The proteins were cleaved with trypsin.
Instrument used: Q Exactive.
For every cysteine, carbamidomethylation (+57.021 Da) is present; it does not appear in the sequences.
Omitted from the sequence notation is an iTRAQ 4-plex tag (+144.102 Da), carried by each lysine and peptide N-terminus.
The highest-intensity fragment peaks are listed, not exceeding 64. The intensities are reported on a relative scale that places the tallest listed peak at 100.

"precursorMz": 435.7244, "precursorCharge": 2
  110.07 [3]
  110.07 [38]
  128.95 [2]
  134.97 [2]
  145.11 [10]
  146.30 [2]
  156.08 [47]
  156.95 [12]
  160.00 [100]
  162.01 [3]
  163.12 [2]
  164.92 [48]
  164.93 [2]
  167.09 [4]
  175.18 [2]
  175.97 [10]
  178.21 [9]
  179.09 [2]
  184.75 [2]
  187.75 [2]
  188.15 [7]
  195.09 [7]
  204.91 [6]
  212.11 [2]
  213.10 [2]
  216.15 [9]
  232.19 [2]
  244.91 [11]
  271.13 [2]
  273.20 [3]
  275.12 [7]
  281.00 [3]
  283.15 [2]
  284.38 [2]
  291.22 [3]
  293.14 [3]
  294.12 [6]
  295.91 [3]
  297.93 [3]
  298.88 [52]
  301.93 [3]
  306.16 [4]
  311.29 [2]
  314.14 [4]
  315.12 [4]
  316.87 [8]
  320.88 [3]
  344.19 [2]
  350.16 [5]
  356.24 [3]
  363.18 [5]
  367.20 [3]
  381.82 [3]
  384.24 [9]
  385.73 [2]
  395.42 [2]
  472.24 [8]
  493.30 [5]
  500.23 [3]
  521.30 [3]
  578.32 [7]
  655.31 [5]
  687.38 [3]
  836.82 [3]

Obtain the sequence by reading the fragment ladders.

The precursor ion at m/z 435.7244 carries charge 2+, so its neutral mass is 869.434 Da.

Reading from the C-terminal end, the y series starts at water plus a proton (19.018):
y1 156.08: +137.06 = H
y2 293.14: +137.06 = H
y3 350.16: +57.02 = G
y(n) 655.31: +305.15 = unidentified residues
MH+ exceeds the last y ion by 215.13, corresponding to A with the terminal +144.10

b ions, from the N-terminus, starting at a proton (1.007):
b1 216.15: +215.14 = A with the terminal +144.10
b3 384.24: +168.09 = a gap (could be A + P, in either order)
b4 521.30: +137.06 = H
b5 578.32: +57.02 = G
Going from the last b ion to the whole peptide (MH+ minus water): 274.11 = maybe H + H

Partial sequence: A[gap 168.09]HGHH.

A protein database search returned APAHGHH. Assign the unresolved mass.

PA weighs 168.090, for the gap of 168.09.
The peptide's calculated mass is 869.438 Da.

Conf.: 0.95
Peaks accounted for:
- 156.08: y1 +H
- 293.14: y2 +H
- 350.16: y3 +G
- 655.31: y6 +PAH
- 216.15: b1 +A
- 384.24: b3 +PA
- 521.30: b4 +H
- 578.32: b5 +G
- 275.12: y2-H2O
- 188.15: a1
- 356.24: a3
- 493.30: a4
- 306.16: internal PAH
- 363.18: internal PAHG
- 500.23: internal PAHGH
- 110.07: imm. H
- 145.11: cleaved tag